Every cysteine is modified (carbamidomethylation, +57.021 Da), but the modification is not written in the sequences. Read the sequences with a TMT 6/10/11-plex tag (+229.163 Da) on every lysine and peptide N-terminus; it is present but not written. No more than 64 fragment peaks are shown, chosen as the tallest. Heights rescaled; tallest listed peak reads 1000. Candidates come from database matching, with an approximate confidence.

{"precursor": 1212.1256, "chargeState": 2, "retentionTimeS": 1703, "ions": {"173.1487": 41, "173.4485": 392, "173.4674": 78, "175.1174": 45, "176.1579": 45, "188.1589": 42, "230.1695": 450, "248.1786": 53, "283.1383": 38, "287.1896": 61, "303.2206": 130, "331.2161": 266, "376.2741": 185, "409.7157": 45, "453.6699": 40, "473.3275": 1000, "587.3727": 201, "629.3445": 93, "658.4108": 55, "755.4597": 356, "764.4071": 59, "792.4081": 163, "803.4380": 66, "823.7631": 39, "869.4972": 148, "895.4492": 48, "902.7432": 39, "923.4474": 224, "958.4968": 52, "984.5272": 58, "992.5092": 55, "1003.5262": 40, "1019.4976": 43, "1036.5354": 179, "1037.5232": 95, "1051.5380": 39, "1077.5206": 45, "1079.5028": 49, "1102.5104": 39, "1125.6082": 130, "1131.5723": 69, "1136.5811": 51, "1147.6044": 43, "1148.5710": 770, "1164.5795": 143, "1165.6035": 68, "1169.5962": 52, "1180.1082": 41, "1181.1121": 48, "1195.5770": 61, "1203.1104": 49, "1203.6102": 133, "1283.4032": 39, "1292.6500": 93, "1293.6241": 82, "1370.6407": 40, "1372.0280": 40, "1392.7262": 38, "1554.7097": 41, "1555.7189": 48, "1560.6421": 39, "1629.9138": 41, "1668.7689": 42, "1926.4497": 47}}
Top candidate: TPNSYMLQQFDNPANPK [99%]
Modified residues: only the fixed ones
Precursor error: +0.4 ppm
Share of listed intensity explained: 57%
Precursor neutral mass: 2422.237 Da
Ion assignments:
* 473.3275 = y2+
* 230.1695 = tag ion
* 755.4597 = y5+
* 331.2161 = b1+
* 923.4474 = b6+
* 587.3727 = y3+
* 376.2741 = y1+
* 1036.5354 = b7+
* 792.4081 = b5+
* 869.4972 = y6+
* 1164.5795 = b8+
* 1203.6102 = prec-NH3++
* 303.2206 = a1+
* 629.3445 = b4+
* 1292.6500 = b9+
* 764.4071 = a5+
* 984.5272 = y7+
* 658.4108 = y4+
* 1203.1104 = prec-H2O++
* 895.4492 = a6+
* 1019.4976 = b7-NH3+
* 1668.7689 = b12+
* 283.1383 = internal NPA

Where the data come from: Species sampled: Arabidopsis thaliana. Conditions of this sample: material: seedling. Peptides were generated by digestion with trypsin. MS/MS on Q Exactive, fragmentation by HCD.